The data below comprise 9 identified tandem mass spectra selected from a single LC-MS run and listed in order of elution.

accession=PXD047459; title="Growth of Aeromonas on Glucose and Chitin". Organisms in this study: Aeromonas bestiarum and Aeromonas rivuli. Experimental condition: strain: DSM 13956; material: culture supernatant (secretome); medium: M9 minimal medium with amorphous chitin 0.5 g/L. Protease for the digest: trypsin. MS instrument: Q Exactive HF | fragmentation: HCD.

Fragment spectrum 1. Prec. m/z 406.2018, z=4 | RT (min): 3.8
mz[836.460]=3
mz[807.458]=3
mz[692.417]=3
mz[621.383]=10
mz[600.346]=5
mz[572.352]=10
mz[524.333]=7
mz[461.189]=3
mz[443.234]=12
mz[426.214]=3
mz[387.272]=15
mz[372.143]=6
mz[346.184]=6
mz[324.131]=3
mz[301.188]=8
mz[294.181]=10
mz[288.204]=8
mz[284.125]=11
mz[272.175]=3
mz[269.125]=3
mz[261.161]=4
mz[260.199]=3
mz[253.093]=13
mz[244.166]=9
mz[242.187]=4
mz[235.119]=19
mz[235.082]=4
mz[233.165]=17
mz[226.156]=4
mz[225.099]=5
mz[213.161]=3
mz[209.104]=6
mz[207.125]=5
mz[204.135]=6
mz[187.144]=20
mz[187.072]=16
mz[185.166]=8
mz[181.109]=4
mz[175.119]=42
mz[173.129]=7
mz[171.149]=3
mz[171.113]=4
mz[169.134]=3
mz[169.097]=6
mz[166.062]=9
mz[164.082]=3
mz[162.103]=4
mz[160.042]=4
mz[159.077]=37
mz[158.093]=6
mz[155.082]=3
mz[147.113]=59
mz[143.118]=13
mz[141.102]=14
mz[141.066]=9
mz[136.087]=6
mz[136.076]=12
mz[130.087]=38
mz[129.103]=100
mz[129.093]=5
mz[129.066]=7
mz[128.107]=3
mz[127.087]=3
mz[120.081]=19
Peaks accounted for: 158.093 -> y1-NH3, 159.077 -> a2, 175.119 -> y1, 187.072 -> b2, 284.125 -> PAD internal, 288.204 -> y2, 324.131 -> b6++, 387.272 -> y3, 461.189 -> AHDH internal, 524.333 -> y4, 621.383 -> y5, 692.417 -> y6
Best hit: DAAHDHPADAPHVIR
Est. probability: 0.99
Next best: n/a

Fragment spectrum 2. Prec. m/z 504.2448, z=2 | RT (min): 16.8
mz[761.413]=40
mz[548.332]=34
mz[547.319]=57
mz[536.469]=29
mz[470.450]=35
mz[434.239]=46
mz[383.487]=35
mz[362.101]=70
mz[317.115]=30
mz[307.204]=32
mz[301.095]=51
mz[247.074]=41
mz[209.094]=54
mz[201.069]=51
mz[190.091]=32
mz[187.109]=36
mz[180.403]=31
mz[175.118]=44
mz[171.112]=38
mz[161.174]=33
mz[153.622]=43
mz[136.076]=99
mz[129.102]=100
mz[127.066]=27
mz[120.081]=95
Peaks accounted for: 175.118 -> y1, 247.074 -> b2, 362.101 -> b3, 434.239 -> y4, 547.319 -> y5, 761.413 -> y7
Best hit: MDDVLTTGR
Est. probability: 0.90
Next best: n/a

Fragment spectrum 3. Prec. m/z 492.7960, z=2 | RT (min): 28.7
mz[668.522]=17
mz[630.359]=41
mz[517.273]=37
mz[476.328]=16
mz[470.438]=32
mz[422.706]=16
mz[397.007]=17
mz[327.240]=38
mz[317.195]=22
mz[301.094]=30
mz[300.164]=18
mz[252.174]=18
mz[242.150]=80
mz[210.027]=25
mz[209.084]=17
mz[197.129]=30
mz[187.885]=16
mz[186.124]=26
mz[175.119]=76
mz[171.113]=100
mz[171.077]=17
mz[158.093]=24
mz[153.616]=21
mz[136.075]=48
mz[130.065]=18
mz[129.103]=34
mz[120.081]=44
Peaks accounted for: 158.093 -> y1-NH3, 171.113 -> b2, 175.119 -> y1, 242.150 -> b3, 300.164 -> y3-NH3, 317.195 -> y3, 517.273 -> y5, 630.359 -> y6
Best hit: LGALLAEAAR
Est. probability: 0.90
Next best: n/a

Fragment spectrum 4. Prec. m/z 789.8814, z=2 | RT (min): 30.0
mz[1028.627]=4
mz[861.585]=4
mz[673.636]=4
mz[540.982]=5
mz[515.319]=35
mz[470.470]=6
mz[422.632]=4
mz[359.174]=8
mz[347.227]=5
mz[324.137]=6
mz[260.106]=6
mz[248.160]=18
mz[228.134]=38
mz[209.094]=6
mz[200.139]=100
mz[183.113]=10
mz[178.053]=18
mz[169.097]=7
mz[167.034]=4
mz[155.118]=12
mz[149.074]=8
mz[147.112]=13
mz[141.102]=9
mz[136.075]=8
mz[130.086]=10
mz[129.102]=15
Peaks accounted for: 129.102 -> y1-H2O, 130.086 -> y1-NH3, 136.075 -> Imm-Y, 141.102 -> PA-CO internal, 147.112 -> y1, 169.097 -> PA internal, 200.139 -> a2, 228.134 -> b2, 248.160 -> y2, 260.106 -> MQ internal, 347.227 -> y3, 359.174 -> b3, 515.319 -> y5
Best hit: NIMQGGGYQDPAVTK
Est. probability: 0.90
Next best: n/a

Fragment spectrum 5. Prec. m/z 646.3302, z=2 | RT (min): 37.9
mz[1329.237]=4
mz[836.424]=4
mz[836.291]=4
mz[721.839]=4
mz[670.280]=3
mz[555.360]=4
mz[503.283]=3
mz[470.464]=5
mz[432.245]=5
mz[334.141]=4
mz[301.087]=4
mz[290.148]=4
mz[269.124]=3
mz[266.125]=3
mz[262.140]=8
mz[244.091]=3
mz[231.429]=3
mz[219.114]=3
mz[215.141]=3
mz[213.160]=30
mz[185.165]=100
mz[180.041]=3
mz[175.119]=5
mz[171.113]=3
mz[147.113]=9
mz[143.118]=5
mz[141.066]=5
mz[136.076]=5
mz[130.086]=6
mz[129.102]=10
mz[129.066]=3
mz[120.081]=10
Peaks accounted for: 120.081 -> Imm-F, 129.066 -> GA internal, 129.102 -> y1-H2O, 130.086 -> y1-NH3, 143.118 -> VA-CO internal, 147.113 -> y1, 171.113 -> VA internal, 185.165 -> a2, 213.160 -> b2, 219.114 -> FA internal, 244.091 -> ADG internal, 262.140 -> y2, 290.148 -> FAA internal, 334.141 -> ADF internal, 432.245 -> y4, 503.283 -> y5
Best hit: LVADGADFAAVDK
Est. probability: 0.95
Next best: n/a

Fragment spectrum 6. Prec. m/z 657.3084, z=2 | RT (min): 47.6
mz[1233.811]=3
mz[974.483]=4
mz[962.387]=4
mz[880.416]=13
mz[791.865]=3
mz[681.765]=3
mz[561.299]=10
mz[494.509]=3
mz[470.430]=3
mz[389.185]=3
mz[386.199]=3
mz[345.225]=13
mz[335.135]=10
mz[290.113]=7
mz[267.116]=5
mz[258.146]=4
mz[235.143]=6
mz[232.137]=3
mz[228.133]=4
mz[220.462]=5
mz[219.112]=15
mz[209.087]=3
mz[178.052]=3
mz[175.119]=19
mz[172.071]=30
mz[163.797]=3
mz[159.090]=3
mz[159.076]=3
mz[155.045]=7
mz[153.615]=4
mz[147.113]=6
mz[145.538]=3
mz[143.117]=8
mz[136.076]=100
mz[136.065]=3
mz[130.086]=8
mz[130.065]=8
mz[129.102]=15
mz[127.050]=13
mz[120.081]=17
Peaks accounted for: 120.081 -> Imm-F, 136.076 -> Imm-Y, 155.045 -> b2-NH3, 172.071 -> b2, 175.119 -> y1, 232.137 -> y2, 335.135 -> b3, 345.225 -> y3, 561.299 -> y5, 880.416 -> y8
Best hit: GNYVGFDTDLGR
Est. probability: 0.90
Next best: n/a

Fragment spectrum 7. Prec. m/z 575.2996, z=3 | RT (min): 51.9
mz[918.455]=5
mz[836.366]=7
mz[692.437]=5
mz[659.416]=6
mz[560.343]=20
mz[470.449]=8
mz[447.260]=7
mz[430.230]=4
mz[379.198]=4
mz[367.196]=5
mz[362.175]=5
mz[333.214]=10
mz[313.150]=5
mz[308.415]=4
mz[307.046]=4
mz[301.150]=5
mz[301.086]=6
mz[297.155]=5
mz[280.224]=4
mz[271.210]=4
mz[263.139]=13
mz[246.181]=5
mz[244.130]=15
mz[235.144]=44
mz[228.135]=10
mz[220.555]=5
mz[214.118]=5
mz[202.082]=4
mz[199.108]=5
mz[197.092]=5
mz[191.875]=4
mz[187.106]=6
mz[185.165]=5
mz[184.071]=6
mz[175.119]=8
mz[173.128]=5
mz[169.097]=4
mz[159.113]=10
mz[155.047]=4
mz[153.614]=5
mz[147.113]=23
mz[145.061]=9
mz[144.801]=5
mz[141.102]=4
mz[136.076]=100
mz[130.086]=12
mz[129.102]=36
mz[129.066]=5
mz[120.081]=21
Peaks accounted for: 129.102 -> y1-H2O, 130.086 -> y1-NH3, 136.076 -> Imm-Y, 145.061 -> SG internal, 147.113 -> y1, 159.113 -> SV-CO internal, 169.097 -> SV-H2O internal, 184.071 -> NS-H2O internal, 187.106 -> SV internal, 202.082 -> NS internal, 214.118 -> VN internal, 228.135 -> LN internal, 235.144 -> a2, 244.130 -> SGV internal, 246.181 -> y2, 263.139 -> b2, 301.150 -> VNS internal, 333.214 -> y3, 430.230 -> y4-NH3, 447.260 -> y4, 560.343 -> y5, 659.416 -> y6
Best hit: VYSGVVNSGDSVLNSVK
Est. probability: 0.90
Next best: n/a

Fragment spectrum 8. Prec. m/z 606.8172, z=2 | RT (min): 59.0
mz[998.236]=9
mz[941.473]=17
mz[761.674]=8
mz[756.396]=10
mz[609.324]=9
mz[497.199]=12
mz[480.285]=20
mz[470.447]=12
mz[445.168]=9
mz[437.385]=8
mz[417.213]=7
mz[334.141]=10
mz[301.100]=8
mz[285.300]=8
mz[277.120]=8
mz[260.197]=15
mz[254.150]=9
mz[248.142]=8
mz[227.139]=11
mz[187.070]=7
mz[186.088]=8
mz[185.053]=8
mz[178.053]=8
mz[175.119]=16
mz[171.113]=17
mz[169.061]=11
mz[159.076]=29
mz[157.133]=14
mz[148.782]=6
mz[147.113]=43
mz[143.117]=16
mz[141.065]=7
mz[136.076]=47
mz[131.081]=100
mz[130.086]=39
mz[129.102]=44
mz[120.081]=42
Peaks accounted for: 120.081 -> Imm-F, 129.102 -> y1-H2O, 130.086 -> y1-NH3, 131.081 -> a2, 136.076 -> Imm-Y, 141.065 -> b2-H2O, 143.117 -> IG-CO internal, 147.113 -> y1, 159.076 -> b2, 169.061 -> EG-H2O internal, 171.113 -> IG internal, 186.088 -> GQ internal, 187.070 -> EG internal, 254.150 -> b3-H2O, 260.197 -> y2, 277.120 -> FE internal, 334.141 -> FEG internal, 480.285 -> y4, 497.199 -> FEGY internal, 609.324 -> y5, 756.396 -> y6, 941.473 -> y8
Best hit: SAIGQFEGYIK
Est. probability: 0.98
Next best: n/a

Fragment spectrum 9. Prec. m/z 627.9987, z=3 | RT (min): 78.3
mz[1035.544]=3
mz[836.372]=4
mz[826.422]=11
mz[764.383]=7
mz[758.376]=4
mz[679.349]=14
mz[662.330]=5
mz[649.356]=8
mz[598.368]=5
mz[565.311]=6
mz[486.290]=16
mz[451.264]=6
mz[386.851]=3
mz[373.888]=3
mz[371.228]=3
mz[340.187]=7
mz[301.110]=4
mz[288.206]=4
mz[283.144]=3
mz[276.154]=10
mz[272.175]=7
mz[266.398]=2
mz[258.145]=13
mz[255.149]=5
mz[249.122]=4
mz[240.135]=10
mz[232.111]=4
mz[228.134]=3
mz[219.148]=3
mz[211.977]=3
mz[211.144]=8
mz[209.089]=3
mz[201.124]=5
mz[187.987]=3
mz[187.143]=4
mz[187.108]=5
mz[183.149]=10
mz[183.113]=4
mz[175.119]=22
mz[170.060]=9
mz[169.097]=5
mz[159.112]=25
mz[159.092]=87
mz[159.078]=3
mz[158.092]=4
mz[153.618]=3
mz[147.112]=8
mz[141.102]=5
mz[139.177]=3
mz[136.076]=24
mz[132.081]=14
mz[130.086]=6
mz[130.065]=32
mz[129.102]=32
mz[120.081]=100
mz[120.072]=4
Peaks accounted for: 120.081 -> Imm-F, 129.102 -> y1-H2O, 130.086 -> y1-NH3, 136.076 -> Imm-Y, 147.112 -> y1, 240.135 -> b2-H2O, 258.145 -> b2, 276.154 -> y2, 340.187 -> PIE internal, 371.228 -> b3, 486.290 -> y4, 649.356 -> y5, 764.383 -> y6
Best hit: EKLETFLASVDYPIEK
Est. probability: 0.90
Next best: n/a